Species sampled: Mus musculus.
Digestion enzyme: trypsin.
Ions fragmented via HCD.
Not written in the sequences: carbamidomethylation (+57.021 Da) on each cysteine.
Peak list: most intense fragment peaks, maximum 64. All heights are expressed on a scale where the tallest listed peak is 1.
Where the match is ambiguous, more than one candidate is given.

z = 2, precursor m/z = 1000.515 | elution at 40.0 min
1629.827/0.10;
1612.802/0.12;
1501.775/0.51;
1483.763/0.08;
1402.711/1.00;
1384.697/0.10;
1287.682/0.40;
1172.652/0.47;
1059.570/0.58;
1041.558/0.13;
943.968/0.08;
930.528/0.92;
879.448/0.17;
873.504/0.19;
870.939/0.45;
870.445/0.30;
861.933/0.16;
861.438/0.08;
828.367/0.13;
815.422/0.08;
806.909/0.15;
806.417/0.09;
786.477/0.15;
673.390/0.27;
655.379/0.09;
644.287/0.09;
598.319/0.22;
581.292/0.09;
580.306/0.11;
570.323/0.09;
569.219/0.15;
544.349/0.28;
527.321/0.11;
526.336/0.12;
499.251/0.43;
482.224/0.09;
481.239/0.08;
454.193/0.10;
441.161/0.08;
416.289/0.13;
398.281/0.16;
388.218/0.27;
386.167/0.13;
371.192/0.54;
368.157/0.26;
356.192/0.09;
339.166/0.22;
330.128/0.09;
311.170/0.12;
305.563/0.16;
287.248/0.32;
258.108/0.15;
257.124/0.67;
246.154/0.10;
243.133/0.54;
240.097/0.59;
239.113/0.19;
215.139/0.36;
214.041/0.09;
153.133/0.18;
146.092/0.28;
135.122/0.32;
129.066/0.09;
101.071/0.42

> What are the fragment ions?
153.133 (y1 +K(+6)) | 287.248 (y2 +K(+6)) | 416.289 (y3 +E) | 544.349 (y4 +Q) | 673.390 (y5 +E) | 786.477 (y6 +L) | 873.504 (y7 +S) | 930.528 (y8 +G) | 1059.570 (y9 +E) | 1172.652 (y10 +L) | 1287.682 (y11 +D) | 1402.711 (y12 +D) | 1501.775 (y13 +V) | 1629.827 (y14 +Q) | 815.422 (y14^2) | 879.448 (y15^2 +Q) | 943.968 (y16^2 +E) | 243.133 (b2 +LE) | 371.192 (b3 +Q) | 499.251 (b4 +Q) | 598.319 (b5 +V) | 828.367 (b7 +DD) | 135.122 (y1-H2O) | 398.281 (y3-H2O) | 526.336 (y4-H2O) | 527.321 (y4-NH3) | 655.379 (y5-H2O) | 1041.558 (y9-H2O) | 1384.697 (y12-H2O) | 1483.763 (y13-H2O) | 1612.802 (y14-NH3) | 806.417 (y14-H2O^2) | 806.909 (y14-NH3^2) | 870.445 (y15-H2O^2) | 870.939 (y15-NH3^2) | 481.239 (b4-H2O) | 482.224 (b4-NH3) | 580.306 (b5-H2O) | 581.292 (b5-NH3) | 215.139 (a2) | 570.323 (a5) | 240.097 (internal-EQ-H2O) | 257.124 (internal-QQ) | 258.108 (internal-EQ) | 330.128 (internal-VDD) | 356.192 (internal-QQV) | 368.157 (internal-EQQ-H2O) | 386.167 (internal-EQQ) | 101.071 (Imm-Q)

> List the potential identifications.
LEQQVDDLEGSLEQEK(+6)K(+6)
Chance of being right: 99%

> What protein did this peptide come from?
Myosin-2 (Myh2, G3UW82), residues 1034 to 1050 (other genes whose proteins hold it: 5).